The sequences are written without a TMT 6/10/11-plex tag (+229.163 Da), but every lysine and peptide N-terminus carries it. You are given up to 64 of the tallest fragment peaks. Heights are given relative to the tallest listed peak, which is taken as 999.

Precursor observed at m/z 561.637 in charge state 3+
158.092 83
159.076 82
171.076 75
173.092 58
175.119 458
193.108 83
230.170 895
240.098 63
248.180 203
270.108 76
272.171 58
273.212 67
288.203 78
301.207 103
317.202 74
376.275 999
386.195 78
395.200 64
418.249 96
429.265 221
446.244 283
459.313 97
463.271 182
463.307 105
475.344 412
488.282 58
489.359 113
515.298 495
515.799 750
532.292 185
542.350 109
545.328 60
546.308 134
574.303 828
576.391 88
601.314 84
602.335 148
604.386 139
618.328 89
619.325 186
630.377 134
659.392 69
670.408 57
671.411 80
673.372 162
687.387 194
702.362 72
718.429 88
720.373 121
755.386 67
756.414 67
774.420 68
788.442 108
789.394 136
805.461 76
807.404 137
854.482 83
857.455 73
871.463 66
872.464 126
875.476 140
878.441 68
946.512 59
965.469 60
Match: TSNSTSASNEVK
Confidence: very strong
Mods: only the fixed ones | Explained intensity: 36% | Bond coverage: 10 of 11 | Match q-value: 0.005 | Source protein: Uncharacterized protein, isoform D (Dmel\CG18304, M9PCE3) | Position in protein: 282-293 | Neutral mass: 1681.889 Da
Labelled peaks: 230.170 [cleaved tag] | 376.275 [y1] | 418.249 [b2] | 475.344 [y2] | 532.292 [b3] | 601.314 [b4-H2O] | 604.386 [y3] | 619.325 [b4] | 702.362 [b5-H2O] | 718.429 [y4] | 720.373 [b5] | 788.442 [y5-NH3] | 789.394 [b6-H2O] | 805.461 [y5] | 807.404 [b6] | 878.441 [b7] | 946.512 [y7-NH3] | 965.469 [b8]

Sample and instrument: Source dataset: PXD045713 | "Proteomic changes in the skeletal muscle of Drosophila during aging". The specimen is from Drosophila melanogaster. Recorded for this sample: run type: fraction series; strain: w1118; material: thorax (skeletal muscle), male; mixed conditions: age 1 week and 8 weeks; fraction: 7. Proteolytic enzyme: trypsin. Spectra were acquired by HCD fragmentation; the instrument was Orbitrap Fusion.